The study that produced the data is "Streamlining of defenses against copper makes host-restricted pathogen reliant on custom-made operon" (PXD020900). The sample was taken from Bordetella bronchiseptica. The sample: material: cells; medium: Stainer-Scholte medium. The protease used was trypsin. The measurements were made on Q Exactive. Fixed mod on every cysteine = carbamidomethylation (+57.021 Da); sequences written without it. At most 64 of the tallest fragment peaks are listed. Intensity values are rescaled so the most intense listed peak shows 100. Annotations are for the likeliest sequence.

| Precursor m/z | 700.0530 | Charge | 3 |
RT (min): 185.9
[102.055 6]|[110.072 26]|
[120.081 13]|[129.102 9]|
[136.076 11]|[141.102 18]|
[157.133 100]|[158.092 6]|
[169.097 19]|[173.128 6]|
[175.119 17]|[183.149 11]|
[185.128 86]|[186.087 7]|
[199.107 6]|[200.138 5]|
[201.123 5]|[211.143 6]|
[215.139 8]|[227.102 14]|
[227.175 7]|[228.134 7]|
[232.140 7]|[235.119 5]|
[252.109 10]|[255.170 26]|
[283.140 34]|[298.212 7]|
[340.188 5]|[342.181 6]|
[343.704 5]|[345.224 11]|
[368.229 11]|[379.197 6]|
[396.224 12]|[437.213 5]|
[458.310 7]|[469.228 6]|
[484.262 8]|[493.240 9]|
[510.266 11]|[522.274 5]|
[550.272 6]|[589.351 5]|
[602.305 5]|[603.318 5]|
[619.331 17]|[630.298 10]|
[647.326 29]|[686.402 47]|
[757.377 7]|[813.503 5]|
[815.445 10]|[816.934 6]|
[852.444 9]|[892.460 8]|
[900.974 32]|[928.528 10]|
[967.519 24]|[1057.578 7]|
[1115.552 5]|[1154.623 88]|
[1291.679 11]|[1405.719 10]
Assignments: 102.055 is Imm-E | 110.072 is Imm-H | 141.102 is internal-PA-CO | 157.133 is a2 | 158.092 is y1-NH3 | 169.097 is internal-PA | 175.119 is y1 | 183.149 is internal-IP-CO | 185.128 is b2 | 186.087 is internal-AN | 199.107 is internal-PE-CO | 200.138 is internal-NI-CO | 211.143 is internal-IP | 227.102 is internal-PE | 227.175 is internal-II | 228.134 is internal-NI | 232.140 is y2 | 235.119 is internal-HP | 252.109 is internal-NH | 283.140 is internal-PAN | 298.212 is b3 | 340.188 is internal-PEI | 343.704 is y6(2+) | 345.224 is y3 | 396.224 is internal-IPAN | 458.310 is y4 | 469.228 is internal-PEIE | 510.266 is internal-PANIN | 589.351 is y5 | 647.326 is internal-PANINH | 686.402 is y6 | 815.445 is y7 | 816.934 is y14(2+) | 852.444 is y15(2+) | 892.460 is y16-NH3(2+) | 900.974 is y16(2+) | 928.528 is y8 | 1057.578 is y9 | 1154.623 is y10 | 1291.679 is y11 | 1405.719 is y12
Putative IDs:
1. AIIPANINHPEIEPMIIGR: 99%
Mods: none; Elemental formula: C94H156N26O26S; Bond coverage: 16 of 18; Taxon: Bordetella bronchiseptica; Residues the ladder does not order: A1-I2, N6-I7